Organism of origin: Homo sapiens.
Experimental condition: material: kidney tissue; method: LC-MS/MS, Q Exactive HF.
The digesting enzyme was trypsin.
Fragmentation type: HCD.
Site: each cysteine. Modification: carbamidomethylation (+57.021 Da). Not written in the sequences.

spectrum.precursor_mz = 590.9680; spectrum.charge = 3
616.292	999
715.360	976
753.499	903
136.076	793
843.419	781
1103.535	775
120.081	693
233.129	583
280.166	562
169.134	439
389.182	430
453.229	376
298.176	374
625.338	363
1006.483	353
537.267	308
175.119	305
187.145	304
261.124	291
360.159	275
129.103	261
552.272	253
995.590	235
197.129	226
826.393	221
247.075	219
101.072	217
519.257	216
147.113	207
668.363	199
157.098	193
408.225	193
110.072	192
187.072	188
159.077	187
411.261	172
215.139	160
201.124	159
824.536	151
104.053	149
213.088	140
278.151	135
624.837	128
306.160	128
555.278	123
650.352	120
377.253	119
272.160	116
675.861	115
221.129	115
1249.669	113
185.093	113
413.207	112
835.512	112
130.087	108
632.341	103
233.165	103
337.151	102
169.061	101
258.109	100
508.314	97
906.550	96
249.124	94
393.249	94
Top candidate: EGAPVTLPYQVYFMR (confidence 99%)
Modifications: none
Calculated monoisotopic mass: 1769.8811 Da
Explained intensity: 70%
Backbone bonds with an ion: 11 of 14
Neutral mass: 1769.882 Da
Order taken from the database: E1-G2, P4-T6
Identified fragments: Q immonium = 101.072, M immonium = 104.053, F immonium = 120.081, Y immonium = 136.076, a2 = 159.077, b2-H2O = 169.061, internal PV-CO = 169.134, y1 = 175.119, b2 = 187.072, internal TL-CO = 187.145, internal PV = 197.129, internal VT = 201.124, internal TL = 215.139, internal PY-CO = 233.129, b3 = 258.109, internal PY = 261.124, internal PVT-H2O = 280.166, internal PVT = 298.176, y2 = 306.160, b4-H2O = 337.151, internal PYQ = 389.182, internal PVTL = 411.261, y3 = 453.229, internal PVTLP = 508.314, b6-H2O = 537.267, y8^2 = 552.272, b6 = 555.278, y4 = 616.292, b7-H2O = 650.352, b7 = 668.363, y5 = 715.360, y6-NH3 = 826.393, y6 = 843.419, y7 = 1006.483, y8 = 1103.535